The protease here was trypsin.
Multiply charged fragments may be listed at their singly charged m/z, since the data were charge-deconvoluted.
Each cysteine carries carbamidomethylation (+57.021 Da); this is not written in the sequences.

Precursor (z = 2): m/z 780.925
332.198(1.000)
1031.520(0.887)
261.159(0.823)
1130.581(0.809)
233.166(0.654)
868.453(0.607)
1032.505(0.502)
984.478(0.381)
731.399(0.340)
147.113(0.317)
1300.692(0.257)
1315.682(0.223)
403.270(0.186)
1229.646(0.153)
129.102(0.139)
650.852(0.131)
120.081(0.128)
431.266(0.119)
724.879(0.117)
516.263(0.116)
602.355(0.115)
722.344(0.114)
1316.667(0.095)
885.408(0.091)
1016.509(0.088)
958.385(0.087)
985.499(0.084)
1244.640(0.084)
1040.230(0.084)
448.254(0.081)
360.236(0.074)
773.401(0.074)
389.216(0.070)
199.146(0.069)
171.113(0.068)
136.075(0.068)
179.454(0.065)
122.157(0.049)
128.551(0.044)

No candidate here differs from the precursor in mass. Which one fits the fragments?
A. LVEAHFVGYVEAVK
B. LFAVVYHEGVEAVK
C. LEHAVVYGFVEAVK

Candidate B, LFAVVYHEGVEAVK. Counting the matched b and y ions gives 4 for A, 16 for B and 4 for C.

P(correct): 99%
Assignments: 147.113 -> y1, 602.355 -> y6, 731.399 -> y7, 868.453 -> y8, 1031.520 -> y9, 516.263 -> y9^2, 1130.581 -> y10, 1229.646 -> y11, 1300.692 -> y12, 650.852 -> y12^2, 261.159 -> b2, 332.198 -> b3, 431.266 -> b4, 1016.509 -> b9, 1244.640 -> b11, 1315.682 -> b12, 129.102 -> y1-H2O, 233.166 -> a2, 403.270 -> a4, 171.113 -> internal AV, 199.146 -> internal VV, 120.081 -> imm(F), 136.075 -> imm(Y)